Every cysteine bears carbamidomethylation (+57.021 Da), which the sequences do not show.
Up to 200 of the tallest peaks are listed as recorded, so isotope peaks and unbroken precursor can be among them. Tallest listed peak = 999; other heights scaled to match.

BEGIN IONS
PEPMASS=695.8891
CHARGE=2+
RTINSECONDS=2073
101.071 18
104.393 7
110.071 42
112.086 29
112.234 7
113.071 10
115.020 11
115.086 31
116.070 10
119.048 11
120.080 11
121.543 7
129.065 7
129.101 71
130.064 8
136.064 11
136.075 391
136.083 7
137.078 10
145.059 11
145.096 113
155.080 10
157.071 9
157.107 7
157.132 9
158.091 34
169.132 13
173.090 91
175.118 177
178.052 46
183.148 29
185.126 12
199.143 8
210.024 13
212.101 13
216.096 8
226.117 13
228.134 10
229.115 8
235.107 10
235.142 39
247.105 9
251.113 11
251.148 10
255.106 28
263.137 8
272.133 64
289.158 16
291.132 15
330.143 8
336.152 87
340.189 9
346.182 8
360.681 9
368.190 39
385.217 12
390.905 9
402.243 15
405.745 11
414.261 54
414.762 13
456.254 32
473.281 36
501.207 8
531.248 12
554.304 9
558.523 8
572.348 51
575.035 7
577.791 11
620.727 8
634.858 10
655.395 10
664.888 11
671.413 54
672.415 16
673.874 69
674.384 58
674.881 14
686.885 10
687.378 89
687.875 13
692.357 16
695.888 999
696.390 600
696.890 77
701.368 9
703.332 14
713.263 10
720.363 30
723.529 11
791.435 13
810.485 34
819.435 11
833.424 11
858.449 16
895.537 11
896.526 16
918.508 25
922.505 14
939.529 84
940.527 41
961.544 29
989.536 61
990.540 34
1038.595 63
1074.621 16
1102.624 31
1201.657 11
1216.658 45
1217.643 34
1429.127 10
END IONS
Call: TAYVERVVAINR
Match confidence: high, 99%
Precursor error: -6.6 ppm
Bond coverage: 9 of 11
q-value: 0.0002
From protein: Small ribosomal subunit protein uS5 (rpsE, P46790)
Position in protein: 32-43
Taxon: Streptomyces coelicolor
Neutral mass: 1389.764 Da
Residues the ladder does not order: T1-A2, V4-E5
Fragment ions: precursor(2+) 695.888, precursor(2+) 13C 696.390, immonium Y 136.075, y1 175.118, a2 145.096, b2 173.090, precursor-NH3(2+) 687.378, b3 336.152, y8-NH3 939.529, precursor(2+) 13C2 696.890, y2-NH3 272.133, y9-NH3 1038.595, b9 989.536, y7(2+) 414.261, y6 671.413, y5 572.348, b11 1216.658, y8-NH3 13C 940.527, internal YV-CO 235.142, y4 473.281, b9 13C 990.540, y7-NH3 810.485, y1-NH3 158.091, y4-NH3 456.254, b10 1102.624, b6 720.363, a9 961.544, immonium R-NH3 112.086, b8 918.508, a10 1074.621, y2 289.158, y6 13C 672.415, y3 402.243, b6-NH3 703.332, y7(2+) 13C 414.762, precursor-NH3(2+) 13C 687.875, a7 791.435, internal AI 185.126, y3-NH3 385.217, y7-NH3(2+) 405.745, y10-NH3 1201.657, b7 819.435, precursor-H2O(2+) 686.885, internal AY 235.107, immonium Y 13C 137.078, b2-H2O 155.080, internal IN 228.134, internal AI-CO 157.132, b6(2+) 360.681, internal YV 263.137, internal VV 199.143, internal VE 229.115, y1-H2O 157.107

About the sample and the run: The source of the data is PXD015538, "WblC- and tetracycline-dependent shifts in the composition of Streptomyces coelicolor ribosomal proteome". Taxonomy: Streptomyces coelicolor A3(2). Conditions of this sample: strain: A3(2); material: 70S ribosome fraction; genotype: wild type; treatment: untreated. Cleaved with trypsin. Measured on Q Exactive (HCD).